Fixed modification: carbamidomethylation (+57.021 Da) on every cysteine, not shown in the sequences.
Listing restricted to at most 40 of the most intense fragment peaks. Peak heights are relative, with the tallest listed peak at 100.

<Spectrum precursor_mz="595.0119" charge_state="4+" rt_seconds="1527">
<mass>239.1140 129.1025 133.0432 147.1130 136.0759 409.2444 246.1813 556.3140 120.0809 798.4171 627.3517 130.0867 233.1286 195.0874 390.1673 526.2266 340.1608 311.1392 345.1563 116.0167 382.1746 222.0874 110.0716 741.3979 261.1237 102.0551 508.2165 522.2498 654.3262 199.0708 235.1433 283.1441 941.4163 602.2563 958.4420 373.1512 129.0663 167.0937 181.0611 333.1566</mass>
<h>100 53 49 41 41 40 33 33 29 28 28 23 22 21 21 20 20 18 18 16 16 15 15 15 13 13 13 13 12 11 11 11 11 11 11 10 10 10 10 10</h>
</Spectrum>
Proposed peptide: THTGEKPYECSECGNAFYVK, probability 0.99
Modified residues: only the fixed ones; Elemental formula: C102H149N27O35S2; Precursor mass error: +1.4 ppm; Explained intensity: 85%; Backbone bonds with an ion: 14 of 19; Neutral mass: 2376.018 Da
Peak identities: 102.0551 [Imm-E], 110.0716 [Imm-H], 120.0809 [Imm-F], 129.1025 [y1-H2O], 130.0867 [y1-NH3], 133.0432 [Imm-C(cam)], 136.0759 [Imm-Y], 147.1130 [y1], 233.1286 [int(PY-CO)], 239.1140 [b2], 246.1813 [y2], 261.1237 [int(PY)], 283.1441 [int(FY-CO)], 311.1392 [int(FY)], 333.1566 [int(NAF)], 340.1608 [b3], 382.1746 [int(AFY)], 390.1673 [int(PYE)], 409.2444 [y3], 508.2165 [b5-H2O], 522.2498 [b9++], 526.2266 [b5], 556.3140 [y4], 602.2563 [b10++], 627.3517 [y5], 654.3262 [b6], 741.3979 [y6], 798.4171 [y7], 941.4163 [y8-NH3], 958.4420 [y8]

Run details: Sample details: run type: standard. Fragmented by HCD. The peptides are synthetic standards.